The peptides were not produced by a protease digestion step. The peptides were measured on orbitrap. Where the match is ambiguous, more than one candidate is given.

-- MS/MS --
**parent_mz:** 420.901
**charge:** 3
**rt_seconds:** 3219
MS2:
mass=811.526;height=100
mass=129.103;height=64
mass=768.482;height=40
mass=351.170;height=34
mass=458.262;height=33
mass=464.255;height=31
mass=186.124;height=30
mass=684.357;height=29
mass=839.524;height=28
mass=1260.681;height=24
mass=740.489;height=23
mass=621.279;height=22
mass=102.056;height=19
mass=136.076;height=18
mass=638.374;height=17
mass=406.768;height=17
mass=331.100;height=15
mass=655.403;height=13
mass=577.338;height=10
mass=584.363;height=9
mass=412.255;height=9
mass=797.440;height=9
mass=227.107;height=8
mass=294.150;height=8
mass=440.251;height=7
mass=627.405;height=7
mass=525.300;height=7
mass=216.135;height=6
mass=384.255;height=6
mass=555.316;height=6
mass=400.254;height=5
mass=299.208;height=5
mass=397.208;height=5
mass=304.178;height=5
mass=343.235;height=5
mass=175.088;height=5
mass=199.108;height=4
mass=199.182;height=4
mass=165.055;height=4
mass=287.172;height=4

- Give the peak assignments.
  m/z 294.150: y2 +KM(+15.99)
m/z 351.170: y3 +G
m/z 464.255: y4 +L
m/z 577.338: y5 +L
m/z 343.235: b3 +KTI
m/z 458.262: b4 +D
m/z 555.316: b5 +P
m/z 684.357: b6 +E
m/z 797.440: b7 +L
m/z 287.172: y3-64
m/z 400.254: y4-64
m/z 440.251: b4-18
m/z 1260.681: p
m/z 299.208: internal-LGK
m/z 102.056: imm. E

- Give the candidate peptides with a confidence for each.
  KTIDPELLGKM(+15.99) (very strong, 99%)